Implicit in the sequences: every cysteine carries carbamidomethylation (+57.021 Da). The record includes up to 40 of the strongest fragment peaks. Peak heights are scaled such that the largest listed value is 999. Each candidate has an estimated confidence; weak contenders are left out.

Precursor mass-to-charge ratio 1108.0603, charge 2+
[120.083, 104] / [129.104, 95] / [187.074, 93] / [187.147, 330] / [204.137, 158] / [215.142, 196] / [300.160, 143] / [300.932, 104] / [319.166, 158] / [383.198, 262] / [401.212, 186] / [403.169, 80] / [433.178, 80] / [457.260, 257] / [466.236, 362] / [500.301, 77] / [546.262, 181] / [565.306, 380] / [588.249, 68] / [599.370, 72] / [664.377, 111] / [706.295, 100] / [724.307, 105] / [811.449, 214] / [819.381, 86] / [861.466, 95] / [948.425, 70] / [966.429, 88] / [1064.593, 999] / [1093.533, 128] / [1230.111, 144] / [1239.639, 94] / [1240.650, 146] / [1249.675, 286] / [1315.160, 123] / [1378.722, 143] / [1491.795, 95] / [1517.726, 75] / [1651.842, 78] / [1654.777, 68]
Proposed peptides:
1) DALTYCLEGQPGVFVVFDGK (confidence 99%)
Mods: only the fixed ones
Elemental formula: C101H151N23O31S
Monoisotopic mass: 2214.0667 Da
Precursor mass error: +17.8 ppm
Share of listed intensity explained: 77%
Cleavages seen: 14 of 19
From protein: asparaginase (ansA, A0A1D2KG74)
Location: 132-151
Measured neutral mass: 2214.106 Da
Assigned peaks:
1064.59	y10+
565.31	y5+
466.24	y4+
187.15	int(LT-CO)
1249.68	y12+
383.20	b4-H2O+
811.45	y7+
215.14	int(LT)
401.21	b4+
546.26	b5-H2O+
319.17	y3+
204.14	y2+
1378.72	y13+
300.16	b3+
664.38	y6+
724.31	b6+
120.08	imm. F
706.30	b6-H2O+
129.10	y1-H2O+
1491.80	y14+
187.07	b2+
966.43	b8+
819.38	b7-H2O+
403.17	int(CLE)
1651.84	y15+
948.43	b8-H2O+

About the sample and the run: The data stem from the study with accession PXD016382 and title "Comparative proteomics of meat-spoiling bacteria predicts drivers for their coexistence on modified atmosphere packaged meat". The protease here was trypsin. Tandem mass spectra were obtained on Q Exactive HF-X by means of HCD fragmentation.